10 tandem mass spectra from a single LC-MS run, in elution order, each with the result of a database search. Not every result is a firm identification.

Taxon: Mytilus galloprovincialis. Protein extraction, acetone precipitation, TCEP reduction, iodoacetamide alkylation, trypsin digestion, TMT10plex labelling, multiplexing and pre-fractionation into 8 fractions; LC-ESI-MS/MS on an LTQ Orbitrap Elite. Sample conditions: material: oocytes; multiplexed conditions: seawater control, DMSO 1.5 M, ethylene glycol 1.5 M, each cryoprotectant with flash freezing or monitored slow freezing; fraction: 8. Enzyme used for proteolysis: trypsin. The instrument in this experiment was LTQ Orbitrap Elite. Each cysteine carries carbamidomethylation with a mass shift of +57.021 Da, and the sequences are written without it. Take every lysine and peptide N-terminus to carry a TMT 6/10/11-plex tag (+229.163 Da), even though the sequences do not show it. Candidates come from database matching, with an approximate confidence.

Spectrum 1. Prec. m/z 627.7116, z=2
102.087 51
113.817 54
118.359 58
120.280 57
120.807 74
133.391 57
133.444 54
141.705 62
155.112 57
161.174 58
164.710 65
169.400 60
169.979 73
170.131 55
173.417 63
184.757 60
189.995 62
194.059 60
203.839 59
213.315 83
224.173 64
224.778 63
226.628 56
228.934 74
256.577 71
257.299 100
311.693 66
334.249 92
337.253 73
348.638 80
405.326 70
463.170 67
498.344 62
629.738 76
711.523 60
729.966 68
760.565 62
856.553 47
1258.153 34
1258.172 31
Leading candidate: not identified

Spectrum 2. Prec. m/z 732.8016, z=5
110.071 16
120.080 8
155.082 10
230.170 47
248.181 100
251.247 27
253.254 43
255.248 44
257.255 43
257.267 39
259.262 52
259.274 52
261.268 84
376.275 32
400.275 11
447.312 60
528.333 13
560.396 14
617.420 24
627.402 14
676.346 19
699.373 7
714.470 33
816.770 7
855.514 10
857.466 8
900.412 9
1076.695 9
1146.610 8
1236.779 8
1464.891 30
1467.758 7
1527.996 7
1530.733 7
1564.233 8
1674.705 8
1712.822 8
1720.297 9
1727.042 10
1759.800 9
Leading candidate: no reliable match

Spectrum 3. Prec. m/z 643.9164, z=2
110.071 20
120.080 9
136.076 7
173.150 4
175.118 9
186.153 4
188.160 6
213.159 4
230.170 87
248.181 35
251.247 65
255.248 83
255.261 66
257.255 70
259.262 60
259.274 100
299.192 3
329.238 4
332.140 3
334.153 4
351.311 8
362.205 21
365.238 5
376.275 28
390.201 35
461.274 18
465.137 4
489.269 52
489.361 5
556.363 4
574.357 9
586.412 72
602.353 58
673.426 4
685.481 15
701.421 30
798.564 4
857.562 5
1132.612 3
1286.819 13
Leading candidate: CVIVPLK
ID confidence: 0.95
Matched intensity: 44% | Bond coverage: 6 of 6 | Protein's organism: Mytilus galloprovincialis | Order taken from the database: none
Annotated peaks:
whole tag	230.170
y3+	586.412
b3+	602.353
b2+	489.269
b1+	390.201
b4+	701.421
y1+	376.275
a1+	362.205
a2+	461.274
y4+	685.481
prec+	1286.819
a3+	574.357
y2+	489.361
y5+	798.564
a4+	673.426

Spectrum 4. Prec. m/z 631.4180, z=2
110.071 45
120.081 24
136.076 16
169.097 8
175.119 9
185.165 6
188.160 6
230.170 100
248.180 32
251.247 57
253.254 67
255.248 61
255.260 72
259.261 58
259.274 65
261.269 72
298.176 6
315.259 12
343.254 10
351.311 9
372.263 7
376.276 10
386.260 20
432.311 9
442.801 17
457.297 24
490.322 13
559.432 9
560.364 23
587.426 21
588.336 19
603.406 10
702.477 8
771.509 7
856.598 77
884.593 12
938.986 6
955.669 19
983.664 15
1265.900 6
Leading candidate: none found

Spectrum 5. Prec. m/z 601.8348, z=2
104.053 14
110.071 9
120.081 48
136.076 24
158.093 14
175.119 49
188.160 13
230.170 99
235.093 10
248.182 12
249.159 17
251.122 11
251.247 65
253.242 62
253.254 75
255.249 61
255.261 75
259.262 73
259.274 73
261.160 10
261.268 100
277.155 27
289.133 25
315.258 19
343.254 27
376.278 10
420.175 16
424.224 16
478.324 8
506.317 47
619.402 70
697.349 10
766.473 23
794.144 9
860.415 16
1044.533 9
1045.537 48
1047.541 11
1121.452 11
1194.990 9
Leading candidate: IYLFMMR
ID confidence: 0.80
Other possibilities: anything else (0.20)
Annotated peaks:
whole tag	230.170
b3+	619.402
y1+	175.119
F immonium	120.081
b2+	506.317
b1+	343.254
y2-NH3+	289.133
Y immonium	136.076
b4+	766.473
a1+	315.258
y6+	860.415
internal YLF	424.224
y3-NH3+	420.175
y1-NH3+	158.093
M immonium	104.053
y5+	697.349
a2+	478.324

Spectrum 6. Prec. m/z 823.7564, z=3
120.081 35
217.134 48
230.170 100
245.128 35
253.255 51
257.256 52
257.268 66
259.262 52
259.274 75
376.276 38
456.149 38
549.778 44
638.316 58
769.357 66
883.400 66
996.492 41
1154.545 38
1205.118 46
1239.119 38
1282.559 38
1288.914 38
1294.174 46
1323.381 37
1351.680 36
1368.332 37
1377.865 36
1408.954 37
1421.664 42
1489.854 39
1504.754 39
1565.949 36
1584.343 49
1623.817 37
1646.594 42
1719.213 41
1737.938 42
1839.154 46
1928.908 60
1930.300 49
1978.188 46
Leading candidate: TFCMNLSAPFLCQFFK
ID confidence: 0.85
Other possibilities: anything else (0.15)
Matched intensity: 27% | Bond coverage: 6 of 15 | Protein's organism: Mytilus galloprovincialis | Order taken from the database: T1-C3, S7-A8, P9-F15
Annotated peaks:
whole tag	230.170
b5+	883.400
b4+	769.357
b14-H2O+	1928.908
b3+	638.316
b6+	996.492
b8+	1154.545
y1+	376.276
F immonium	120.081

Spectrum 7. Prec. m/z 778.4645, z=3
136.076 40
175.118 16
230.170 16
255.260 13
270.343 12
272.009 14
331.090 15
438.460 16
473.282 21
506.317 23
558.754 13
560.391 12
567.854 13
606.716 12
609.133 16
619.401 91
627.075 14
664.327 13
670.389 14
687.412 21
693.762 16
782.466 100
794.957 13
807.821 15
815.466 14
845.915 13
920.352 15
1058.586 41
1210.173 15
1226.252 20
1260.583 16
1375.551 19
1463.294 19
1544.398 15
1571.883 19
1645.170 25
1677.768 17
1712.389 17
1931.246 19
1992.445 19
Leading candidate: YILYPLALVSGVQTLGLQR
ID confidence: 0.90
Matched intensity: 47% | Bond coverage: 8 of 18 | Protein's organism: Mytilus galloprovincialis | Order taken from the database: Y1-I2, P5-V9, S10-V12, T14-L15, G16-Q18
Annotated peaks:
b4+	782.466
b3+	619.401
y10+	1058.586
Y immonium	136.076
b2+	506.317
y6+	687.412
y4+	473.282
y1+	175.118
whole tag	230.170
y7+	815.466
y6-NH3+	670.389

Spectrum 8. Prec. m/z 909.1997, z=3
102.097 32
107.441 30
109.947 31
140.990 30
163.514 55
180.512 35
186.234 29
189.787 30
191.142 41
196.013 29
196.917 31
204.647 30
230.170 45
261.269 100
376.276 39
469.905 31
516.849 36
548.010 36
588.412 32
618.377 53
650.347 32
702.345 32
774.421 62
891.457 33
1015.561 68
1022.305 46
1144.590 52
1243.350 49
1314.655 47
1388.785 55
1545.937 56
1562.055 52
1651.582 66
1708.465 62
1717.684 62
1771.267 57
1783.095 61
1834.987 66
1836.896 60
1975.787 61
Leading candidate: not identified

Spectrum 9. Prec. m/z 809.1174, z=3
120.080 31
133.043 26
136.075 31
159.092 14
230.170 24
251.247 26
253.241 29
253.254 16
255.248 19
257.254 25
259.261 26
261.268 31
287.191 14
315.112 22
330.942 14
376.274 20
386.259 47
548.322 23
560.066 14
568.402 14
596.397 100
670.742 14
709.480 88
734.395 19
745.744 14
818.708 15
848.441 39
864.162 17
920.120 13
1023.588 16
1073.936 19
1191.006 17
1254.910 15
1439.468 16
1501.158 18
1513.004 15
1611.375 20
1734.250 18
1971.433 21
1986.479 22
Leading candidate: GVPIICATFYLINWGDK
ID confidence: 0.99
Matched intensity: 52% | Bond coverage: 8 of 16 | Protein's organism: Mytilus galloprovincialis | Order taken from the database: P3-I4, C6-I12, G15-D16
Annotated peaks:
b4+	596.397
b5+	709.480
b2+	386.259
y5+	848.441
Y immonium	136.075
F immonium	120.080
C(cam) immonium	133.043
whole tag	230.170
y3+	548.322
y1+	376.274
y4+	734.395
b8-H2O+	1023.588
b1+	287.191
W immonium	159.092
a4+	568.402

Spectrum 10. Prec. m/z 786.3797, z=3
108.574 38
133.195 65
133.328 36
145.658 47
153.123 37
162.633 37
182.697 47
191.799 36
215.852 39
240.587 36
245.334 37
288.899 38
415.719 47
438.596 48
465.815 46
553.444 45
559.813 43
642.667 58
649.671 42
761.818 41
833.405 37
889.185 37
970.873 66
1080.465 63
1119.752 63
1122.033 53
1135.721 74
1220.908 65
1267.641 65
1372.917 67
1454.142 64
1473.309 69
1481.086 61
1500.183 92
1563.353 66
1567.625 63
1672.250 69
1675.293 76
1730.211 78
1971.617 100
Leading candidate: unknown